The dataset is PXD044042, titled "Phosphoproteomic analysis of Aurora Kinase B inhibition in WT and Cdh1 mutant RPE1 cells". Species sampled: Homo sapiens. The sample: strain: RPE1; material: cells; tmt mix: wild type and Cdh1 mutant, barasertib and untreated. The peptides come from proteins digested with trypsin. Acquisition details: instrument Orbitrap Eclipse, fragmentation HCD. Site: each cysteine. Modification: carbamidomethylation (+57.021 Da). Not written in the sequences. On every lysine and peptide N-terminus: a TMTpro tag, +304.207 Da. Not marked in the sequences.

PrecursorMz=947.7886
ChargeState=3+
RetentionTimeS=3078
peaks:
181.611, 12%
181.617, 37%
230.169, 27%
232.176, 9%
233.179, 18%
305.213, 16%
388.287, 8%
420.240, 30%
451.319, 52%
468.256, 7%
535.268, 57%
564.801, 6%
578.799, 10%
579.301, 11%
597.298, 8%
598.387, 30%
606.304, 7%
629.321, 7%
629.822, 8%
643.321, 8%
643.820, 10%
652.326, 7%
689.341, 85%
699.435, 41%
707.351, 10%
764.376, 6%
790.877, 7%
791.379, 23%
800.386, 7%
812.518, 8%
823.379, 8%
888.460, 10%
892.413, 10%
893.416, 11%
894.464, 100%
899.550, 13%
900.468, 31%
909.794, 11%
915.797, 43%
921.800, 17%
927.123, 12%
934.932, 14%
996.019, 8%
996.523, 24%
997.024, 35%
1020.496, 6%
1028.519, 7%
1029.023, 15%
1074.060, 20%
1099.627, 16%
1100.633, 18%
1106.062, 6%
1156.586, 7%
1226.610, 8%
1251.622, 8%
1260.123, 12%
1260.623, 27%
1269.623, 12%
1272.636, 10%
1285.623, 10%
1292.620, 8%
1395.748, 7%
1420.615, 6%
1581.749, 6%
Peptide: DDAT[+79.9663]PVRDEPM[+15.9949]DAESITFK (prob. 99%)
Species: Homo sapiens; Residues the ladder does not order: T4-D12, A13-E14
Peak assignments: cleaved tag = 305.213, b1 = 420.240, y1 = 451.319, int. PVRD = 468.256, b2 = 535.268, b8-H3PO4^2 = 578.799, b8-H3PO4^2 iso1 = 579.301, int. PVRDE = 597.298, y2 = 598.387, b3 = 606.304, b9-H3PO4^2 = 643.321, b9-H3PO4^2 iso1 = 643.820, b4-H3PO4 = 689.341, y3 = 699.435, y4 = 812.518, y5 = 899.550, y7 = 1099.627, y7 iso1 = 1100.633, b8-H3PO4 = 1156.586, b9-H3PO4 = 1285.623